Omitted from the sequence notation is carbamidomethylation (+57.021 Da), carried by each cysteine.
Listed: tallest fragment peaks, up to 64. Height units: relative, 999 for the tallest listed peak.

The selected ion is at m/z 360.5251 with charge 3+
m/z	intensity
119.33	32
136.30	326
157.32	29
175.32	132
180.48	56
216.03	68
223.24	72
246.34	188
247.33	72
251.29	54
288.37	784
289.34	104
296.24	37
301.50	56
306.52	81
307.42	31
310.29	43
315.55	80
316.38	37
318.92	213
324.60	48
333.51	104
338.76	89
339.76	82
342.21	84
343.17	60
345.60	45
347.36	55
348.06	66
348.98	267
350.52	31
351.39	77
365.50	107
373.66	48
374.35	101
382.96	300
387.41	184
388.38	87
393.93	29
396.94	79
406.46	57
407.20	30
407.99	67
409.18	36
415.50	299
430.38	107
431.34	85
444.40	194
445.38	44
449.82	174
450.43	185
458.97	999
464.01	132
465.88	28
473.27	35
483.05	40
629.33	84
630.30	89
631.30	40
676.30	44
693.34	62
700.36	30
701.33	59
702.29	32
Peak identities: 175.32 y1 +R | 288.37 y2 +L | 387.41 y3 +V | 444.40 y4 +G | 415.50 y7^2+ +RND | 458.97 y8^2+ +S | 306.52 y8^3+ | 251.29 b2 +YS | 318.92 b5^2+ +RND | 693.34 b6 +G | 347.36 b6^2+ | 396.94 b7^2+ +V | 136.30 imm Y | 445.38 y4 iso1
Leading candidate: YSRNDGVLR - 99%
Calculated mass: 1078.5520 Da | Mass error: +1.4 ppm | Intensity explained: 47% | Cleavages seen: 6 of 8

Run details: Experimental condition: run type: standard; material: synthetic tryptic peptide pool. The mass spectrometer used was Orbitrap Fusion ETD, with CID as the fragmentation method. Fragment masses are of low resolution, good to about 0.5 m/z. Origin: chemical peptide synthesis.